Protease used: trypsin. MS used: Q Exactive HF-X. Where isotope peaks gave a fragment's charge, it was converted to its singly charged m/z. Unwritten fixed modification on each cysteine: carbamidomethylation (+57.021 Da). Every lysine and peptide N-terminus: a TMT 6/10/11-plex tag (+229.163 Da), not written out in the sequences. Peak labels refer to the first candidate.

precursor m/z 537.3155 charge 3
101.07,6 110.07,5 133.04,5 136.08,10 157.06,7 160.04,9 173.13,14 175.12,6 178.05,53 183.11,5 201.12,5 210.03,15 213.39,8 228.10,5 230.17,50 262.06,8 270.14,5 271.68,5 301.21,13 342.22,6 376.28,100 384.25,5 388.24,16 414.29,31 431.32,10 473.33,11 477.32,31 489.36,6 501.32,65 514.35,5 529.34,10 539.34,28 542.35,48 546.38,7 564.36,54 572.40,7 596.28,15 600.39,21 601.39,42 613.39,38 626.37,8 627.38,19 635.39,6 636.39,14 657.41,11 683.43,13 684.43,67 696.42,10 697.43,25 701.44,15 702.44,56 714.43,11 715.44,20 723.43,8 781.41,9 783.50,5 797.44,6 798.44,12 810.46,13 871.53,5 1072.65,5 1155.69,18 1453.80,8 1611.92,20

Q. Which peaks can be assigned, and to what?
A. 376.28 (y1); 539.34 (y2); 626.37 (y3); 797.44 (y5); 301.21 (b1); 414.29 (b2); 542.35 (b3); 613.39 (b4); 714.43 (b5); 696.42 (b5-H2O); 514.35 (a3); 101.07 (immonium Q); 136.08 (immonium Y); 230.17 (whole tag)

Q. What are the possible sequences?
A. ALQATVGNSYK
Estimated probability: 0.99

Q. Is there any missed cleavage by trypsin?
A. Missed cleavages: none.

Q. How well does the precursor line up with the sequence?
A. By calculation the m/z is 537.3153, which means an error of +0.4 ppm.